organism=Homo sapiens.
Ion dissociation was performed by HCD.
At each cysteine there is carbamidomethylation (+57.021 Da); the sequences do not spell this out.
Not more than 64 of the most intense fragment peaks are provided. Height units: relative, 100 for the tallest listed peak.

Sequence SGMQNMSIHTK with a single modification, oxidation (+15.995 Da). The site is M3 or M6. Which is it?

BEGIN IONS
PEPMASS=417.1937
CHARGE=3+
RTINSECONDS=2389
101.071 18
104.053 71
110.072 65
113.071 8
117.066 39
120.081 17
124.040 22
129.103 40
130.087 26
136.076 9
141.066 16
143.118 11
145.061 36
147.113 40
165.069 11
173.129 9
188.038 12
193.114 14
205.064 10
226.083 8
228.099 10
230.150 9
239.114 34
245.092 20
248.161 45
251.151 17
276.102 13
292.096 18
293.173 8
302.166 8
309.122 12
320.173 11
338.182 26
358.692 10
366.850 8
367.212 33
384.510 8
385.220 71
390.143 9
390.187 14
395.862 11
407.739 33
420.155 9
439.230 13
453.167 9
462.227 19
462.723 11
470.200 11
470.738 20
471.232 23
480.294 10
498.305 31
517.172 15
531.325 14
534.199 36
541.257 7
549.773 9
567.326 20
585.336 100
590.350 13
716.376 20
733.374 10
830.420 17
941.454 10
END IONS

The site is M3, that is, SGM[+15.9949]QNMSIHTK. The evidence from b3+ at 292.096, b5+ at 534.199 and y6+ at 716.376 fits M3 and not M6.

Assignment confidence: 99%
Fragment ions: 101.071 -> imm. Q, 104.053 -> imm. M, 110.072 -> imm. H, 117.066 -> a2+, 129.103 -> y1-H2O+, 130.087 -> y1-NH3+, 145.061 -> b2+, 147.113 -> y1+, 193.114 -> y3++, 205.064 -> int(GM[+15.9949]), 228.099 -> b3-CH4SO+, 230.150 -> y2-H2O+, 239.114 -> int(HT), 248.161 -> y2+, 251.151 -> int(IH), 276.102 -> int(M[+15.9949]Q), 292.096 -> b3+, 293.173 -> y5++, 320.173 -> int(SIH-H2O), 338.182 -> int(SIH), 358.692 -> y6++, 367.212 -> y3-H2O+, 385.220 -> y3+, 390.143 -> int(M[+15.9949]QN), 395.862 -> prec-CH4SO+++, 420.155 -> b4+, 439.230 -> int(SIHT), 470.200 -> b5-CH4SO+, 470.738 -> y8-H2O++, 471.232 -> y8-NH3++, 480.294 -> y4-H2O+, 498.305 -> y4+, 517.172 -> b5-NH3+, 534.199 -> b5+, 567.326 -> y5-H2O+, 585.336 -> y5+, 716.376 -> y6+, 830.420 -> y7+, 941.454 -> y8-NH3+